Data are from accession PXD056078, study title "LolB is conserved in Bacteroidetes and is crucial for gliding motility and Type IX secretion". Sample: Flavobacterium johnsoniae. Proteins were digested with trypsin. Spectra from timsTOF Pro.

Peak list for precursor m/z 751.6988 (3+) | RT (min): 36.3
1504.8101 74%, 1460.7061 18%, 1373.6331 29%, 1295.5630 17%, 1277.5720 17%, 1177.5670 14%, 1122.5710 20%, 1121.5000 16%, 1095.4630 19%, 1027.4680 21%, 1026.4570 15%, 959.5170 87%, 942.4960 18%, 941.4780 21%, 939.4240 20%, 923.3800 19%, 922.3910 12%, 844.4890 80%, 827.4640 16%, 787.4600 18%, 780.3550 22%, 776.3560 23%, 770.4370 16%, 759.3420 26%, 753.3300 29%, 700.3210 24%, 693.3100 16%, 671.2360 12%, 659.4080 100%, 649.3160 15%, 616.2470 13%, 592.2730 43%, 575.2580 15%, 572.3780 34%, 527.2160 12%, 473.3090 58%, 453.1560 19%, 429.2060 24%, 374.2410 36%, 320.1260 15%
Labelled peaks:
374.2410,y3 +NIK
473.3090,y4 +V
572.3780,y5 +V
659.4080,y6 +S
787.4600,y7 +Q
844.4890,y8 +G
959.5170,y9 +D
1122.5710,y10 +Y
429.2060,b4
592.2730,b5 +Y
770.4370,y7-NH3
827.4640,y8-NH3
942.4960,y9-NH3
776.3560,b7-H2O
939.4240,b8-H2O
1026.4570,b9-H2O
Peptide: NSLNYTTYSSYDGQSVVNIK [very strong]
PTMs: none | Chemical formula: C98H149N25O36 | Mass error: +6.6 ppm | Intensity explained: 55% | Species: Flavobacterium johnsoniae | Neutral mass: 2252.075 Da | Order not fixed by the main ion series: N1-N4, T6-S10, N18-K20